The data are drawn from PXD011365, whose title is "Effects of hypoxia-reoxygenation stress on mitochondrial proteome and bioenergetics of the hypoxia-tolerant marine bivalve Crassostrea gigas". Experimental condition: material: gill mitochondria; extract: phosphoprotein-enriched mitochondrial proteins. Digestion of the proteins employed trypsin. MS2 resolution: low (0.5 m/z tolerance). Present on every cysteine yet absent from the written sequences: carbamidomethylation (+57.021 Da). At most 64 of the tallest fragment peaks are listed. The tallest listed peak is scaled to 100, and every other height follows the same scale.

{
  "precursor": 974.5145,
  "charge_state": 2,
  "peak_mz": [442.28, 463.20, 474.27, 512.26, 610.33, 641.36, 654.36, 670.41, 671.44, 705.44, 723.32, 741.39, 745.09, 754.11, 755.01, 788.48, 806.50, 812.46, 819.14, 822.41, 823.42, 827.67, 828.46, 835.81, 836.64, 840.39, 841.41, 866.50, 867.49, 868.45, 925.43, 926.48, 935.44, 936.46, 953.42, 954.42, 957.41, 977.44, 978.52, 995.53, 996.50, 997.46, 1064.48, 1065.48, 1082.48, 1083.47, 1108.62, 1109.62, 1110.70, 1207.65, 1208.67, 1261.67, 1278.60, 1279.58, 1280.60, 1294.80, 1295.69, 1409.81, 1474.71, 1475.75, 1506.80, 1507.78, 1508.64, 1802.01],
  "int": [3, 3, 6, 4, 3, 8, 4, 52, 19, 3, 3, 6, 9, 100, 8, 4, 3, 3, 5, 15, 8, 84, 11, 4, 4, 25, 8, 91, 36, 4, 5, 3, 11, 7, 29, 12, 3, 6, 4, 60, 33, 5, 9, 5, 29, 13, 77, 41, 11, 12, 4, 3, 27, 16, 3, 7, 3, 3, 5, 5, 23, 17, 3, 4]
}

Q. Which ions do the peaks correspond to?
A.
b3: 442.28
y5: 474.27
b5: 654.36
y7: 670.41
y7 iso1: 671.44
y14^2: 705.44
b6-H2O: 723.32
b6: 741.39
y15-H2O^2: 745.09
y15^2: 754.11
a7: 812.46
b7-H2O: 822.41
b7-H2O iso1: 823.42
y16^2: 827.67
b7: 840.39
b7 iso1: 841.41
y9: 866.50
y9 iso1: 867.49
a8: 925.43
b8-H2O: 935.44
b8: 953.42
b8 iso1: 954.42
y10-H2O: 977.44
y10: 995.53
y10 iso1: 996.50
b9-H2O: 1064.48
b9: 1082.48
b9 iso1: 1083.47
y11: 1108.62
y11 iso1: 1109.62
y12: 1207.65
y12 iso1: 1208.67
b11: 1278.60
b11 iso1: 1279.58
y13: 1294.80
y13 iso1: 1295.69
y14: 1409.81
b13: 1474.71
b13 iso1: 1475.75
y15: 1506.80
y15 iso1: 1507.78
b17: 1802.01

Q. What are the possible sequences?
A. FFFPDSVIEPVPVGQAAK
Conf.: 0.99
Runners-up: none found

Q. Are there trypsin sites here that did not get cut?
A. No missed cleavages.

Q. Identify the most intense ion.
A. That peak, m/z 754.11, is y15^2: the last 15 residues (PDSVIEPVPVGQAAK), charge 2+.

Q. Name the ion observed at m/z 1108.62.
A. That peak, m/z 1108.62, is y11: the last 11 residues (IEPVPVGQAAK), charge 1+.